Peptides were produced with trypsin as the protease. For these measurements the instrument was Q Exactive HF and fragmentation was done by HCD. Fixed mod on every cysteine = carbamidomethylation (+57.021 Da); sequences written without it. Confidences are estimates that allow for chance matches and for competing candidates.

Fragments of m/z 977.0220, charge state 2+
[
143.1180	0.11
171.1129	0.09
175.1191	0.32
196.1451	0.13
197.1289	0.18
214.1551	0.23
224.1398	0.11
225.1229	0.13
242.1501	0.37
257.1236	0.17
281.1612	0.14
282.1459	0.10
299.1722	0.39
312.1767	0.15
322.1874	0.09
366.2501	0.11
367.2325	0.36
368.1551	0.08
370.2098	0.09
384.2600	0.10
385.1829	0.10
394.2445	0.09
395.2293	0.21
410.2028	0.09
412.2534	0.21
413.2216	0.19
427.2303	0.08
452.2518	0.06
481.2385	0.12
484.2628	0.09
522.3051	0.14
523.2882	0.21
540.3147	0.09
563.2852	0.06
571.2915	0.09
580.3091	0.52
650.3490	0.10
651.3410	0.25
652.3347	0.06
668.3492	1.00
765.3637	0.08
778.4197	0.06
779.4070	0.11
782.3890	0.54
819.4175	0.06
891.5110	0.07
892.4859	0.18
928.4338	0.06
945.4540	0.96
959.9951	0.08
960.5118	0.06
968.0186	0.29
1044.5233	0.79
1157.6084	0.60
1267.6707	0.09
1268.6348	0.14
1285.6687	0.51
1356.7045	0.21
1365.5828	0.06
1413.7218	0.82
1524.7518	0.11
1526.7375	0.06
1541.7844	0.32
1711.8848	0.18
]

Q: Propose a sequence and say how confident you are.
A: QLGLQGAQLVYNPSATHR
Confidence: secure, 99%
Next best: nothing close

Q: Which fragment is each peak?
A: 143.1180 is int. LG-CO, 171.1129 is int. LG, 175.1191 is y1, 214.1551 is a2, 224.1398 is b2-H2O, 225.1229 is b2-NH3, 242.1501 is b2, 257.1236 is int. QGA, 281.1612 is b3-H2O, 282.1459 is b3-NH3, 299.1722 is b3, 312.1767 is y2, 370.2098 is int. LQGA, 384.2600 is a4, 385.1829 is int. QGAQ, 394.2445 is b4-H2O, 395.2293 is b4-NH3, 412.2534 is b4, 413.2216 is y3, 484.2628 is y4, 522.3051 is b5-H2O, 523.2882 is b5-NH3, 540.3147 is b5, 571.2915 is y5, 580.3091 is b6-NH3, 651.3410 is b7-NH3, 668.3492 is y6, 765.3637 is y7-NH3, 778.4197 is b8-H2O, 779.4070 is b8-NH3, 782.3890 is y7, 819.4175 is y15-NH3²⁺, 891.5110 is b9-H2O, 892.4859 is b9-NH3, 928.4338 is y8-NH3, 945.4540 is y8, 968.0186 is parent-H2O²⁺, 1044.5233 is y9, 1157.6084 is y10, 1267.6707 is b12-H2O, 1268.6348 is y11-NH3, 1356.7045 is y12, 1413.7218 is y13, 1524.7518 is y14-NH3, 1541.7844 is y14, 1711.8848 is y16

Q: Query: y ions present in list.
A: y1, y2, y3, y4, y5, y6, y7, y8, y9, y10, y12, y13, y14 and y16.

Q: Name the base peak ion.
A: That peak, m/z 668.3492, is y6: the last 6 residues (PSATHR), charge 1+.

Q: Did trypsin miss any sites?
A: The peptide contains none.